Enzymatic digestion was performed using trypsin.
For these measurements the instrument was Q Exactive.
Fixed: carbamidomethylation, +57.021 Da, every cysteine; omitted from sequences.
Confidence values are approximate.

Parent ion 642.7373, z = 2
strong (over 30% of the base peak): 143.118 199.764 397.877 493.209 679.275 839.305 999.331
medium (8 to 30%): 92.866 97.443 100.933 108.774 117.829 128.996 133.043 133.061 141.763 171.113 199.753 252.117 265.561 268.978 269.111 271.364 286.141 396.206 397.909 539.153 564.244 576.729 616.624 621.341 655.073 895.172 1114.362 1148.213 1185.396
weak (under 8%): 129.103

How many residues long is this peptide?
Peptide length = 11 residues.

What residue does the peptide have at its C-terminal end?
That is lysine (K).

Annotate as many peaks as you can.
m/z 493.209: y4
m/z 564.244: y5
m/z 679.275: y6
m/z 839.305: y7
m/z 999.331: y8
m/z 1114.362: y9
m/z 1185.396: y10
m/z 171.113: b2
m/z 286.141: b3
m/z 129.103: y1-H2O
m/z 143.118: a2
m/z 133.043: immonium C(cam)

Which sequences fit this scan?
VADCCDACGEK, 99%